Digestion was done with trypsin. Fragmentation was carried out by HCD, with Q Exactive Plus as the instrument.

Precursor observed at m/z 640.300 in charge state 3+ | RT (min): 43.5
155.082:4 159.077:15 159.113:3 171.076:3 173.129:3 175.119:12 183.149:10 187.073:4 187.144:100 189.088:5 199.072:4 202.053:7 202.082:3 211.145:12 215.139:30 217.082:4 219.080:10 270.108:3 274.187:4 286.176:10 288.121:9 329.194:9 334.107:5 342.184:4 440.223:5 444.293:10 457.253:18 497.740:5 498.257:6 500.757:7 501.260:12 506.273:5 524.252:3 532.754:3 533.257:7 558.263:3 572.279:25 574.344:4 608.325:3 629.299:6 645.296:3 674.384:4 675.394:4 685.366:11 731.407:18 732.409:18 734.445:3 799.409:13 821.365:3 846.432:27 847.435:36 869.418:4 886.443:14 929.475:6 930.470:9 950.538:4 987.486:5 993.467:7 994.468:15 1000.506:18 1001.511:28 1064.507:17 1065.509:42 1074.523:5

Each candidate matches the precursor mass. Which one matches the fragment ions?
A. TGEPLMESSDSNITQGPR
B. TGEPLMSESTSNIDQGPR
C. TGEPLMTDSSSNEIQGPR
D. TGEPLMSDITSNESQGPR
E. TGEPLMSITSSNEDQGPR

B, sequence TGEPLMSESTSNIDQGPR. Matches (b and y ions) = 9 for A, 13 for B, 9 for C, 7 for D and 9 for E.

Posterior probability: 0.99
Fragment assignments: 175.119 is y1 | 329.194 is y3 | 457.253 is y4 | 572.279 is y5 | 685.366 is y6 | 799.409 is y7 | 886.443 is y8 | 987.486 is y9 | 1074.523 is y10 | 159.077 is b2 | 288.121 is b3 | 498.257 is b5 | 629.299 is b6 | 440.223 is y4-NH3 | 869.418 is y8-NH3 | 270.108 is b3-H2O | 342.184 is PLM internal | 558.263 is PLMSE internal | 645.296 is PLMSES internal